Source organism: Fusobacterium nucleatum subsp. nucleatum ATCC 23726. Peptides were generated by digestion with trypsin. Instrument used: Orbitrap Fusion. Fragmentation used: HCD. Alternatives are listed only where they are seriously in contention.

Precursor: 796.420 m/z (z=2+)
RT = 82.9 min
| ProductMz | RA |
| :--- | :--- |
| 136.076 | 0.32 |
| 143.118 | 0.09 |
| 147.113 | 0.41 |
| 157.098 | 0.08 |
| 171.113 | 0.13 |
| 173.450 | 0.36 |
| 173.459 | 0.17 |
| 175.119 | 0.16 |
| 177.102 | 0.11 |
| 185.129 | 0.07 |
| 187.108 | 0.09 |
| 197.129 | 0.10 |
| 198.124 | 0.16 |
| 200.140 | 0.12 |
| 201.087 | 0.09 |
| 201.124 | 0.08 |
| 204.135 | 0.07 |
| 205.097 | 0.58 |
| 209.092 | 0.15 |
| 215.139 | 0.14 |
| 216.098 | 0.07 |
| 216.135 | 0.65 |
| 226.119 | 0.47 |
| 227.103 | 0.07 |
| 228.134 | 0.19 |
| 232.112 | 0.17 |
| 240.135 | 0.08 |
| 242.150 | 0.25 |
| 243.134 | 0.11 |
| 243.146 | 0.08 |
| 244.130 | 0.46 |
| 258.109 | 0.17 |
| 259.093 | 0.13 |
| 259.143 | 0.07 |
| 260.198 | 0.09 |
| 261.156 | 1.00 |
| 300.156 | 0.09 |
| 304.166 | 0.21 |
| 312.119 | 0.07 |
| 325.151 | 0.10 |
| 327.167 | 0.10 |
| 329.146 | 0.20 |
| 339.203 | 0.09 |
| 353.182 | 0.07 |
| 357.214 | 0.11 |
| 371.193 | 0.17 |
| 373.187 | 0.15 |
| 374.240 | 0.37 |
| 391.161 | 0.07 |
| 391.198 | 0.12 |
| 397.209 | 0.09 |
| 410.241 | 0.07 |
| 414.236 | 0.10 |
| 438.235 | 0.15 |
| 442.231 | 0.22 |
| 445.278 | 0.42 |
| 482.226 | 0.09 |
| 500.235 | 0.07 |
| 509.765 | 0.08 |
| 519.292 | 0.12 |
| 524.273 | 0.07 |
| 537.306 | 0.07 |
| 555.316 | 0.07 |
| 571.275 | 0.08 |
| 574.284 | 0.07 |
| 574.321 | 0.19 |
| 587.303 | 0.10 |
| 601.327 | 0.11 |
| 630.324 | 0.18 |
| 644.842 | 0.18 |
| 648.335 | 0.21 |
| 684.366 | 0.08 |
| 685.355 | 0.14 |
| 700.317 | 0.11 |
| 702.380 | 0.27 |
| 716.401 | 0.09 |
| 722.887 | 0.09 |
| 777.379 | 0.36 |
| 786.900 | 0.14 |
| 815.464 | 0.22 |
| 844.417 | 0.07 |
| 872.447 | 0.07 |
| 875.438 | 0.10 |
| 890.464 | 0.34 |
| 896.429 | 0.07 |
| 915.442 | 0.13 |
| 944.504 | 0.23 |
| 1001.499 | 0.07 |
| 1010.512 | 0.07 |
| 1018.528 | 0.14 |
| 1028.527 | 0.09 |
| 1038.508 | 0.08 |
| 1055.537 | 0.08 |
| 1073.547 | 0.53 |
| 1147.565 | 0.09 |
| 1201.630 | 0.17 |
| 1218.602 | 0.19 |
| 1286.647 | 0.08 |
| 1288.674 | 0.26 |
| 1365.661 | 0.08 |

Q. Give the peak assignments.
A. y2 261.156, internal-SK 216.135, b2 205.097, y9 1073.547, y2-NH3 244.130, y4 445.278, y1 147.113, y3 374.240, b7 777.379, b8 890.464, y6 702.380, y11 1288.674, internal-IQ 242.150, y8 944.504, y7 815.464, internal-IQEA 442.231, b3 304.166, b6 648.335, internal-QEA 329.146, y5 574.321, b11 1218.602, internal-LN 228.134, y11^2+ 644.842, b6-H2O 630.324, internal-EIQ 371.193, internal-QE 258.109, internal-SK-H2O 198.124, b4-H2O 373.187, internal-EI-CO 215.139, b9 1018.528, y6-NH3 685.355, internal-EE 259.093, b5 519.292, b4 391.198, internal-LN-CO 200.140, y10^2+ 601.327, a2 177.102, y3-NH3 357.214, internal-EI 243.134, y13^2+ 722.887, internal-VS 187.108, b10 1147.565, internal-EA 201.087, b9^2+ 509.765, y9-H2O 1055.537, y2-H2O 243.146, y6-H2O 684.366, internal-GV 157.098, internal-AL 185.129, internal-EIQ-H2O 353.182, b8-H2O 872.447, b10^2+ 574.284, b9-NH3 1001.499, internal-EEIQ 500.235

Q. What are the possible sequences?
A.
1) FGVSKEEIQEALNK, probability 0.99